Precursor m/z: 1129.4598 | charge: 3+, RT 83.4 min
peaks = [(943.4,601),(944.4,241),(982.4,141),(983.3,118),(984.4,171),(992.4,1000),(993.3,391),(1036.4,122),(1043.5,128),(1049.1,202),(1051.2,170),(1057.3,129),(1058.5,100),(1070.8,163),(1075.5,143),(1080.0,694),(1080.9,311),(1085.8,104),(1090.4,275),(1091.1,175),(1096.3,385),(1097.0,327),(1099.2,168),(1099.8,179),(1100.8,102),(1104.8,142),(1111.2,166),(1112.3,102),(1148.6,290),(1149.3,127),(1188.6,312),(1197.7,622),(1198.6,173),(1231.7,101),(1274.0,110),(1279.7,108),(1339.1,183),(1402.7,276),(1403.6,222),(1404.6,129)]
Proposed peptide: HFTEQWYPVTLPTGS(+79.97)GGSGGMGSGGGGGSGGGS(+79.97)GGK at M+1 (speculative, 10%); or HFTEQWYPVTLPTGSGGS(+79.97)GGMGSGGGGGSGGGS(+79.97)GGK at M+1 (speculative, 10%); or HFTEQWYPVTLPTGS(+79.97)GGSGGMGSGGGGGS(+79.97)GGGSGGK at M+1 (speculative, 10%); or HFTEQWYPVTLPTGSGGS(+79.97)GGMGSGGGGGS(+79.97)GGGSGGK at M+1 (speculative, 10%); or none of these (tentative, 60%)
Observed mass: 3385.358 Da (M+1 peak)
Labelled peaks under the best match: 992.4: b7 or y25^2+ | 1197.7: y29^2+ | 943.4: y25-98^2+ or y24^2+ | 1096.3: parent-98^3+ | 1188.6: b9 | 1402.7: b11 | 1403.6: b11 M+1 | 1049.1: y26^2+ | 1070.8: b20^2+ | 1149.3: y28^2+ | 1058.5: y14

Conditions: Sample species: Mus musculus. For digestion, trypsin was used. The mass spectrometer used was LTQ Orbitrap Elite, with CID as the fragmentation method. Fragment tolerance: 0.5 m/z.